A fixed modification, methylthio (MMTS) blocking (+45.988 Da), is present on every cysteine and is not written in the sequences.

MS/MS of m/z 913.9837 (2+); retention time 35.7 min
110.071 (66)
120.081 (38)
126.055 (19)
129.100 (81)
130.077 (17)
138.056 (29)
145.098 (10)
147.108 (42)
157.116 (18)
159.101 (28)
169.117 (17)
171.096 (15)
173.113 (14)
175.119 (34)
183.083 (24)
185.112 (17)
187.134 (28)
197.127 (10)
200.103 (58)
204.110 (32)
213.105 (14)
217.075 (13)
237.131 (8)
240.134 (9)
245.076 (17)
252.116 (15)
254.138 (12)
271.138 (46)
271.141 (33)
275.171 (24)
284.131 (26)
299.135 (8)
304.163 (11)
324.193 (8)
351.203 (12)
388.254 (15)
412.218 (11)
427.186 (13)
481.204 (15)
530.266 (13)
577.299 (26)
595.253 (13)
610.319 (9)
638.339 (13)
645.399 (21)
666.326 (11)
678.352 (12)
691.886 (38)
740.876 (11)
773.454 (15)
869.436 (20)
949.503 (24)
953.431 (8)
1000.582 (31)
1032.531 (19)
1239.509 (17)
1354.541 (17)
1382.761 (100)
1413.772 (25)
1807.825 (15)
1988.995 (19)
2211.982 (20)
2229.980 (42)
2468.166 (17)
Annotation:
ion	m/z
b2	200.103
b3	271.141
y3	275.171
y4	388.254
internal PGEVNL	610.319
y7	645.399
y14++	691.886
y8	773.454
y10	1000.582
y14	1382.761
Candidates:
  AQASSPGEVNLQSGIIAGK - probable
PTMs: none
Elemental formula: C77H131N23O28
Monoisotopic mass: 1825.9534 Da
Backbone bonds with an ion: 8 of 18
Residues the ladder does not order: A1-Q2, P6-V9, N10-L11, S13-I15, A17-K19

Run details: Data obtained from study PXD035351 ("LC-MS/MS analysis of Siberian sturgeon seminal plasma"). The material is from Acipenser baerii. Sample conditions: material: seminal plasma; treatment: LH-RH injection. Digested with trypsin. Acquisition was done on Orbitrap Exploris 480.